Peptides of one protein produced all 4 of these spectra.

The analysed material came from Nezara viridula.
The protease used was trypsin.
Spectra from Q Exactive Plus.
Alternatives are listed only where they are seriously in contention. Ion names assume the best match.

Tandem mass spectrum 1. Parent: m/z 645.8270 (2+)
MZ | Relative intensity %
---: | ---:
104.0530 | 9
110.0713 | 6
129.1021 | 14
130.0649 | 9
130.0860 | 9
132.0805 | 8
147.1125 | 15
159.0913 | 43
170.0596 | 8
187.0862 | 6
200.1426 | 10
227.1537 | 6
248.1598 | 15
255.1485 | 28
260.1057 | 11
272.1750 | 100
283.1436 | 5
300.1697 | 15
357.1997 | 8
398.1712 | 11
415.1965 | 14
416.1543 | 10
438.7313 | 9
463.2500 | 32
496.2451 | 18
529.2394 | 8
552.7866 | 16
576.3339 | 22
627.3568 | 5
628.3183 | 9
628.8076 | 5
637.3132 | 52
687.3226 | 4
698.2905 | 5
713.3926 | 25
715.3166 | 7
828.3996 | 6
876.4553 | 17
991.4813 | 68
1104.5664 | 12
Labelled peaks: 110.0713 imm(H), 129.1021 y1-H2O, 130.0860 y1-NH3, 147.1125 y1, 159.0913 imm(W), 248.1598 y2, 272.1750 a2, 300.1697 b2, 357.1997 y6++, 415.1965 b3, 416.1543 int. DYH, 438.7313 y7++, 463.2500 y4, 496.2451 y8++, 529.2394 int. IDYH, 552.7866 y9++, 576.3339 y5, 637.3132 prec-NH3++, 687.3226 a5, 713.3926 y6, 715.3166 b5, 828.3996 b6, 876.4553 y7, 991.4813 y8, 1104.5664 y9
Hits:
* WIDYHISQTK - 0.99

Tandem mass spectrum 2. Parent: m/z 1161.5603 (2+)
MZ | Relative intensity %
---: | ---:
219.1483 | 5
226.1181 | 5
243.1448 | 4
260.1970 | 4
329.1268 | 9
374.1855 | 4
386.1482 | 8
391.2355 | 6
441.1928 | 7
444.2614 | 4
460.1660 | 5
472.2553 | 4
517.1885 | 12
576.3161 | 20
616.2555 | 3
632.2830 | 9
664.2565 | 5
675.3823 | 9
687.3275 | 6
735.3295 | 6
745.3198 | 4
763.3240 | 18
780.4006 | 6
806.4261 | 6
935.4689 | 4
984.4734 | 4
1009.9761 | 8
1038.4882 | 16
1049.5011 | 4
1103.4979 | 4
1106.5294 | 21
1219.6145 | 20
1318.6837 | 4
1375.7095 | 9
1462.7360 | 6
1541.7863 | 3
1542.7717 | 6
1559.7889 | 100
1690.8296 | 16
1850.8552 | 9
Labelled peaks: 219.1483 a2, 226.1181 int. GPA, 260.1970 y2, 329.1268 int. PAC(+57.02), 386.1482 int. GPAC(+57.02), 391.2355 y3, 444.2614 a5, 460.1660 int. PAC(+57.02)M, 472.2553 b5, 576.3161 y5, 632.2830 b6, 675.3823 y6, 735.3295 a7, 745.3198 b7-H2O, 763.3240 b7, 780.4006 y15++, 806.4261 y7, 935.4689 y8, 1009.9761 y19++, 1038.4882 y20++, 1049.5011 y9, 1103.4979 b11, 1106.5294 y10, 1219.6145 y11, 1318.6837 y12, 1375.7095 y13, 1462.7360 y14, 1541.7863 y15-H2O, 1542.7717 y15-NH3, 1559.7889 y15, 1690.8296 y16, 1850.8552 y17
Hits:
* FVGPAC(+57.02)MPSGVLGNEMVGQMLK - 0.99

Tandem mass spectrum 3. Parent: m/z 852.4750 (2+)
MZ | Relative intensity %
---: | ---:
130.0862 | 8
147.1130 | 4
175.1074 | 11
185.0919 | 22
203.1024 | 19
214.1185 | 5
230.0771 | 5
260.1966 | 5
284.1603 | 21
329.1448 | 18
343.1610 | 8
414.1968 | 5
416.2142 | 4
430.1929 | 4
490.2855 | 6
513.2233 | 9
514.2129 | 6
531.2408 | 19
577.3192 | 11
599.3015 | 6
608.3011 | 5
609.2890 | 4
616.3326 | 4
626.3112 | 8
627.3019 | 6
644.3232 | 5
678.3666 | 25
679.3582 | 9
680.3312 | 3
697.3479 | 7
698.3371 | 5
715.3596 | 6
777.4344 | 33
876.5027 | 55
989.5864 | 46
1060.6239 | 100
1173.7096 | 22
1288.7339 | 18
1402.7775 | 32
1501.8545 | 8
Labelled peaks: 130.0862 y1-NH3, 147.1130 y1, 175.1074 a2, 185.0919 b2-H2O, 203.1024 b2, 214.1185 int. VN, 230.0771 int. ND, 260.1966 y2, 284.1603 b3-H2O, 329.1448 int. VND, 343.1610 int. NDI, 414.1968 int. NDIA, 416.2142 b4, 430.1929 int. TVND, 490.2855 y4, 514.2129 b5-NH3, 531.2408 b5, 577.3192 y5, 616.3326 a6, 626.3112 b6-H2O, 627.3019 b6-NH3, 644.3232 b6, 678.3666 y6, 697.3479 b7-H2O, 698.3371 b7-NH3, 715.3596 b7, 777.4344 y7, 876.5027 y8, 989.5864 y9, 1060.6239 y10, 1173.7096 y11, 1288.7339 y12, 1402.7775 y13, 1501.8545 y14
Hits:
* TTVNDIAIVVTSTEIK - 0.99

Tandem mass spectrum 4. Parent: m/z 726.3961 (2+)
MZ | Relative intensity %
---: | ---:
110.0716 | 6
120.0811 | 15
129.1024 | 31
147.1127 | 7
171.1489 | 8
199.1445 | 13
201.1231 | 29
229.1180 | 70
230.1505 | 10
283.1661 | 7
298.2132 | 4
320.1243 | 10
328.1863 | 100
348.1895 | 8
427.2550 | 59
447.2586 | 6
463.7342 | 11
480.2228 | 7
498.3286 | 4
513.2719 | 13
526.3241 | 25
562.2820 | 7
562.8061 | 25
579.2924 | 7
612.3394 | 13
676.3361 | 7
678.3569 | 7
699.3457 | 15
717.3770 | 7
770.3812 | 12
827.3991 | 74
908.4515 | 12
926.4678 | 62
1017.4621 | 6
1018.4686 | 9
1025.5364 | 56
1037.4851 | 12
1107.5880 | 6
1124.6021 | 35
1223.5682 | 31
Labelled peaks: 110.0716 imm(H), 129.1024 y1-H2O, 147.1127 y1, 171.1489 int. VV-CO, 199.1445 int. VV, 201.1231 a2, 229.1180 b2, 298.2132 int. VVV, 328.1863 b3, 348.1895 y3, 427.2550 b4, 447.2586 y4, 463.7342 y9++, 498.3286 a5, 513.2719 y10++, 526.3241 b5, 562.2820 y5, 562.8061 y11++, 612.3394 y12++, 699.3457 y6, 770.3812 y7, 827.3991 y8, 908.4515 y9-H2O, 926.4678 y9, 1025.5364 y10, 1107.5880 y11-NH3, 1124.6021 y11
Hits:
* DLVVVVGAHDVNSK - 0.99

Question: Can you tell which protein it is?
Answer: limulus clotting factor C (NEZAVI_LOCUS14981, A0A9P0MWT7).

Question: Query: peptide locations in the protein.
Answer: DLVVVVGAHDVNSK (81-94), TTVNDIAIVVTSTEIK (117-132), FVGPACMPSGVLGNEMVGQMLK (136-157), WIDYHISQTK (260-269).

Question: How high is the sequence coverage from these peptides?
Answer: The peptides include 62 of the 277 residues of the protein (22%).